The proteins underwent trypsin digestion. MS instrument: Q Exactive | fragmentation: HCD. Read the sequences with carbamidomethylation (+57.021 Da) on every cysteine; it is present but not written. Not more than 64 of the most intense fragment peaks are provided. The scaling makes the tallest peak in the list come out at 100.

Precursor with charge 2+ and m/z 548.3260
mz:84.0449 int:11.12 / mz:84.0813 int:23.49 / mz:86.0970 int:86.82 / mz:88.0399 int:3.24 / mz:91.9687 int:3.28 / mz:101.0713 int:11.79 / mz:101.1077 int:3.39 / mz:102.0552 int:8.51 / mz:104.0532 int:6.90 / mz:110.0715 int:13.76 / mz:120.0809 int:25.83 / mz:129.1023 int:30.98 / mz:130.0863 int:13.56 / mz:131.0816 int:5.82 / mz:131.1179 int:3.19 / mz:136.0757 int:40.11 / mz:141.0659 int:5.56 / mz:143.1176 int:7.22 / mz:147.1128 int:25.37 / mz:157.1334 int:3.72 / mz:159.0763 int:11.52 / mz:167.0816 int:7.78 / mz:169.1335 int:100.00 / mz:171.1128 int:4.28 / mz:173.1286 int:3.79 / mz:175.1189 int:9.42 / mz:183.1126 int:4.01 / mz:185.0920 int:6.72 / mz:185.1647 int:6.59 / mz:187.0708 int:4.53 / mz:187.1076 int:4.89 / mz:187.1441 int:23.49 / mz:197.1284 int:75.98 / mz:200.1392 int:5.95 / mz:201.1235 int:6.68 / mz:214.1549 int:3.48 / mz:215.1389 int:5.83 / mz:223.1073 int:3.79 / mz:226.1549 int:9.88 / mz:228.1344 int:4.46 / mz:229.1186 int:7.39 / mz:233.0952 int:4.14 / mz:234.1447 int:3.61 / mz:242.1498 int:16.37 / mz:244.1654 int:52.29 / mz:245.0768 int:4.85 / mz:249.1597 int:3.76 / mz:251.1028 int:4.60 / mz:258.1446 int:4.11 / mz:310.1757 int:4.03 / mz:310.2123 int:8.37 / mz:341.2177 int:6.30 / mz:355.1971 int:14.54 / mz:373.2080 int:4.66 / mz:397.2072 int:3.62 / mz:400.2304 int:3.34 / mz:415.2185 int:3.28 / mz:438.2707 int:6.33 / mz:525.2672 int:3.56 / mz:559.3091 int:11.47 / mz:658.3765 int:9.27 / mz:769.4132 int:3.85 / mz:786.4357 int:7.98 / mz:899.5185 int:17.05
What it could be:
1) PVIQVSVEPK [99%]
Precursor neutral mass: 1094.637 Da
Specificity: one end was not made by the enzyme
Peak labels: 169.1335 a2 | 86.0970 immonium L/I | 197.1284 b2 | 244.1654 y2 | 129.1023 y1-H2O | 147.1128 y1 | 84.0813 immonium K-NH3 | 899.5185 y8 | 242.1498 internal-IQ | 355.1971 y3-H2O | 130.0863 y1-NH3 | 101.0713 immonium Q | 559.3091 y5 | 84.0449 immonium E-H2O | 226.1549 y2-H2O | 658.3765 y6 | 102.0552 immonium E | 310.2123 b3 | 786.4357 y7 | 229.1186 internal-VE | 201.1235 internal-VE-CO | 438.2707 b4 | 341.2177 internal-VIQ | 200.1392 internal-QV-CO | 187.1076 internal-VS | 373.2080 y3 | 228.1344 internal-QV | 769.4132 y7-NH3 | 214.1549 internal-IQ-CO | 101.1077 immonium K | 415.2185 internal-VSVE